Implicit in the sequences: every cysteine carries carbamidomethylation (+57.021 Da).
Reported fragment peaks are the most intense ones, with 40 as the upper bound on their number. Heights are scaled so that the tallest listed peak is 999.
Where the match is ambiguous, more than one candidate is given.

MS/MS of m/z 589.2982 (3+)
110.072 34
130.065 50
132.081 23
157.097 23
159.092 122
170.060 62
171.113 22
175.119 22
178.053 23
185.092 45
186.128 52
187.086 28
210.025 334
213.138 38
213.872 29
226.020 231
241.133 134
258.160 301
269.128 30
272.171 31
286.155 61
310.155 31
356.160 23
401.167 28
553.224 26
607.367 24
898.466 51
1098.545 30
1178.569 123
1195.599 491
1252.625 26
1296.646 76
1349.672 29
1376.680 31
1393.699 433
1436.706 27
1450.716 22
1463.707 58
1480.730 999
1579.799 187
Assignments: 1480.730 -> y13, 1195.599 -> y10, 1393.699 -> y12, 258.160 -> a2, 1579.799 -> y14, 1178.569 -> y10-17, 159.092 -> immonium W, 1296.646 -> y11, 286.155 -> b2, 1463.707 -> y13-17, 898.466 -> y7, 185.092 -> int(SP), 1376.680 -> y12-17, 272.171 -> y2, 1098.545 -> y9, 607.367 -> y5-17, 157.097 -> int(SP-28), 175.119 -> y1
Peptide: WVSPTPAENCPVRPR
ID confidence: almost certain
PTMs: only the fixed ones; Elemental formula: C77H120N24O22S; Precursor error: -0.1 ppm; Matched intensity: 70%; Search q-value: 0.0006; Observed mass: 1764.873 Da; Residues the ladder does not order: A7-E8, N9-R13

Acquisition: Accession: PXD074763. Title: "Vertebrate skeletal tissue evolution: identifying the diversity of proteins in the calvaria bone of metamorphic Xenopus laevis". The sample comes from Xenopus laevis. Experimental condition: material: calvaria bone (frontoparietal); time: stage NF60 (metamorphic tadpole). enzyme=trypsin. Instrument = Q Exactive HF-X. Multiply charged fragments may be listed at their singly charged m/z, since the data were charge-deconvoluted.